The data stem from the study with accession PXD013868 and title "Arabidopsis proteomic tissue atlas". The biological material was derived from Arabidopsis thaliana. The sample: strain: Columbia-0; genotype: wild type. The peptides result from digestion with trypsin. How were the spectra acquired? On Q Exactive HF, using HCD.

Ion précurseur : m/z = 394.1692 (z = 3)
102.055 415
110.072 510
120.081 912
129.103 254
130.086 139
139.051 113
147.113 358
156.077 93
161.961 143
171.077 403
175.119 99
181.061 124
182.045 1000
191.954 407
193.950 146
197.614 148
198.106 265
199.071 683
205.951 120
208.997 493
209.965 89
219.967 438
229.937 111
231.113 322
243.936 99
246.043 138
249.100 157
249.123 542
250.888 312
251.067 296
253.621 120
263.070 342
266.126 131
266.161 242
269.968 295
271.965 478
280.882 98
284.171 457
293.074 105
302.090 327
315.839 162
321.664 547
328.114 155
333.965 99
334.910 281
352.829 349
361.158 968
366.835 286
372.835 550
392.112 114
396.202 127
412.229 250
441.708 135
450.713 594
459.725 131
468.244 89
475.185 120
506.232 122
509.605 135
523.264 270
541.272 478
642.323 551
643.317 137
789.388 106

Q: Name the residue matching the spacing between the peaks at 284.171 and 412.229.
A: With a residue mass of 128.059, glutamine (Q) matches the gap of 128.058.

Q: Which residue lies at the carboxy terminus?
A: That is lysine (K).

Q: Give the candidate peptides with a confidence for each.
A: DM[Oxidation]EFTEQHK
Posterior probability: 0.99

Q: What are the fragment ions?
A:
102.055 → imm. E
110.072 → imm. H
120.081 → imm. F
129.103 → y1-H2O+
130.086 → y1-NH3+
147.113 → y1+
198.106 → y3-NH3++
199.071 → b2-CH4SO+
263.070 → b2+
266.161 → y2-H2O+
284.171 → y2+
321.664 → y5++
328.114 → b3-CH4SO+
372.835 → prec-CH4SO+++
392.112 → b3+
412.229 → y3+
450.713 → y7-H2O++
459.725 → y7++
475.185 → b4-CH4SO+
523.264 → y4-H2O+
541.272 → y4+
642.323 → y5+
789.388 → y6+

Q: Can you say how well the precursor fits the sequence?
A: Error -0.7 ppm vs. calculated m/z 394.1695.